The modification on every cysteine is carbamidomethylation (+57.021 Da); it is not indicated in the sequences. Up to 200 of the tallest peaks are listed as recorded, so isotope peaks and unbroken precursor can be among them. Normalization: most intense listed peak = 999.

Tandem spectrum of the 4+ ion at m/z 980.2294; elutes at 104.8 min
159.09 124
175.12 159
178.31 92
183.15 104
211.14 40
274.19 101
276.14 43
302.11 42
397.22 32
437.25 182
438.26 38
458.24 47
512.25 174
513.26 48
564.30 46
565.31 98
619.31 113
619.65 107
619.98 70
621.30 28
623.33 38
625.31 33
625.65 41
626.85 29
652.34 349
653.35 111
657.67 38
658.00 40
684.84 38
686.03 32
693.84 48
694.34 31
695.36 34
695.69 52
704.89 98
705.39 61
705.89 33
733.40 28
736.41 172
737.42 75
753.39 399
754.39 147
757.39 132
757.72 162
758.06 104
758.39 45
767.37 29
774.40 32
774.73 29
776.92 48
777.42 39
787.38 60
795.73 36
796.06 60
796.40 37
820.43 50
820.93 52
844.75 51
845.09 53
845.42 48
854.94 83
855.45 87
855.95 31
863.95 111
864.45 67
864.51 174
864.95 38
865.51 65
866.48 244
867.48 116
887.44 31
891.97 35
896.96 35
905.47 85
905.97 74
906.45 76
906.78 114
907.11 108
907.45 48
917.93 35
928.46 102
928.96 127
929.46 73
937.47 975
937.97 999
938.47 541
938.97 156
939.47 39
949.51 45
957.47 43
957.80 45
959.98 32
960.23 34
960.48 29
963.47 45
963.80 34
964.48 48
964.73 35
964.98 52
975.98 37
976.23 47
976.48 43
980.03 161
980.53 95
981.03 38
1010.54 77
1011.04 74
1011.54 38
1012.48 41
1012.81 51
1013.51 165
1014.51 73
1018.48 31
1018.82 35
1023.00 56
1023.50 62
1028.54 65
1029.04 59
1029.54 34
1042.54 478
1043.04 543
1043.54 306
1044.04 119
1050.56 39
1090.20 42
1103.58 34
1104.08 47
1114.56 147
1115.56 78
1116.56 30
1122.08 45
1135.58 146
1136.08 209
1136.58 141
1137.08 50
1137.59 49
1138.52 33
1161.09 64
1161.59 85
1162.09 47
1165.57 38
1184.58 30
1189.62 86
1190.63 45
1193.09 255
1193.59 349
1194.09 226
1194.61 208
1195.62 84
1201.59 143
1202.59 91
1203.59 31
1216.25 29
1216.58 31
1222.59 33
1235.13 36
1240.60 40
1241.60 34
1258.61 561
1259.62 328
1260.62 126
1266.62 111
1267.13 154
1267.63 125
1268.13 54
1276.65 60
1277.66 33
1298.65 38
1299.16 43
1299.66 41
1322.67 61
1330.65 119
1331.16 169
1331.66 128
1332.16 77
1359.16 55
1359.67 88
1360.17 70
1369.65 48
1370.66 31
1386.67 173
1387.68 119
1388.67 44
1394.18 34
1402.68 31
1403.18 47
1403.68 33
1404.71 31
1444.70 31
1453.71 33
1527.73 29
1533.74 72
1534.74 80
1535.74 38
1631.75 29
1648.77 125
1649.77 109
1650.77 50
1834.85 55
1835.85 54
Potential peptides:
#1 REHSLIKPYQGVGSSSM[Oxidation]PLWDFQGSTM[Oxidation]LTSQYVR, high, 99%
PTMs: oxidation on M17 and oxidation on M27
Theoretical neutral mass: 3916.8876 Da
Error: +0.2 ppm
Matched intensity: 83%
Bond coverage: 26 of 33
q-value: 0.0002
Protein: Vesicular integral-membrane protein VIP36 (LMAN2, Q12907)
Residues: 56-89
Organism: Homo sapiens
Order not fixed by the main ion series: R1-L5, P8-Q10, G11-V12
Ion assignments: [(159.09, "imm W"), (175.12, "y1"), (183.15, "int. PL-CO"), (211.14, "int. PL"), (274.19, "y2"), (276.14, "int. FQ"), (302.11, "int. WD"), (397.22, "int. PLW"), (437.25, "y3"), (438.26, "y3 M+1"), (512.25, "int. PLWD"), (513.26, "int. PLWD M+1"), (565.31, "y4"), (621.30, "y11-NH3++"), (623.33, "b5"), (625.31, "b17+++"), (625.65, "b17+++ M+1"), (626.85, "b10++"), (652.34, "y5"), (653.35, "y5 M+1"), (657.67, "b18+++"), (658.00, "b18+++ M+1"), (684.84, "y12-H2O++"), (693.84, "y12++"), (694.34, "y12++ M+1"), (695.36, "b19+++"), (695.69, "b19+++ M+1"), (704.89, "b12++"), (705.39, "b12++ M+1"), (705.89, "b12++ M+2"), (733.40, "b13++"), (736.41, "b6"), (737.42, "b6 M+1"), (753.39, "y6"), (754.39, "y6 M+1"), (757.39, "b20+++"), (757.72, "b20+++ M+1"), (758.06, "b20+++ M+2"), (758.39, "b20+++ M+3"), (767.37, "y13++"), (776.92, "b14++"), (777.42, "b14++ M+1"), (787.38, "int. PLWDFQ"), (795.73, "b21+++"), (796.06, "b21+++ M+1"), (796.40, "b21+++ M+2"), (820.43, "b15++"), (820.93, "b15++ M+1"), (844.75, "b22+++"), (845.09, "b22+++ M+1"), (845.42, "b22+++ M+2"), (854.94, "b16-H2O++"), (855.45, "b16-H2O++ M+1"), (855.95, "b16-H2O++ M+2"), (863.95, "b16++"), (864.45, "b16++ M+1"), (864.51, "b7"), (864.95, "b16++ M+2"), (865.51, "b7 M+1"), (866.48, "y7"), (867.48, "y7 M+1"), (887.44, "b23+++"), (906.45, "b24+++"), (906.78, "b24+++ M+1"), (907.11, "b24+++ M+2"), (907.45, "b24+++ M+3"), (917.93, "y15++"), (928.46, "b17-H2O++"), (928.96, "b17-NH3++"), (929.46, "b17-NH3++ M+1"), (937.47, "b17++"), (937.97, "b17++ M+1"), (938.47, "b17++ M+2"), (938.97, "b17++ M+3"), (949.51, "y8-CH4SO"), (975.98, "precursor-NH3++++"), (976.23, "precursor-NH3++++ M+1"), (976.48, "precursor-NH3++++ M+2"), (1013.51, "y8"), (1014.51, "y8 M+1"), (1023.00, "y17++"), (1023.50, "y17++ M+1"), (1042.54, "b19++"), (1043.04, "b19++ M+1"), (1043.54, "b19++ M+2"), (1044.04, "b19++ M+3"), (1050.56, "y9-CH4SO"), (1114.56, "y9"), (1115.56, "y9 M+1"), (1116.56, "y9 M+2"), (1135.58, "b20++"), (1136.08, "b20++ M+1"), (1136.58, "b20++ M+2"), (1137.08, "b20++ M+3"), (1137.59, "y10-CH4SO"), (1193.09, "b21++"), (1193.59, "b21++ M+1"), (1194.09, "b21++ M+2"), (1201.59, "y10"), (1202.59, "y10 M+1"), (1203.59, "y10 M+2"), (1240.60, "y11-H2O"), (1241.60, "y11-H2O M+1"), (1258.61, "y11"), (1259.62, "y11 M+1"), (1260.62, "y11 M+2"), (1266.62, "b22++"), (1267.13, "b22++ M+1"), (1267.63, "b22++ M+2"), (1268.13, "b22++ M+3"), (1322.67, "y12-CH4SO"), (1330.65, "b23++"), (1331.16, "b23++ M+1"), (1331.66, "b23++ M+2"), (1332.16, "b23++ M+3"), (1359.16, "b24++"), (1359.67, "b24++ M+1"), (1360.17, "b24++ M+2"), (1369.65, "y12-NH3"), (1370.66, "y12-NH3 M+1"), (1386.67, "y12"), (1387.68, "y12 M+1"), (1388.67, "y12 M+2"), (1394.18, "b25-NH3++"), (1402.68, "b25++"), (1403.18, "b25++ M+1"), (1403.68, "b25++ M+2"), (1444.70, "b26-NH3++"), (1533.74, "y13"), (1534.74, "y13 M+1"), (1535.74, "y13 M+2"), (1631.75, "y14-NH3"), (1648.77, "y14"), (1649.77, "y14 M+1"), (1650.77, "y14 M+2"), (1834.85, "y15"), (1835.85, "y15 M+1")]

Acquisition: Source organism: Homo sapiens. Conditions of this sample: method: Orbitrap Fusion Lumos, trypsin digest, EThcD. Protease: trypsin. Fragmentation mode: HCD.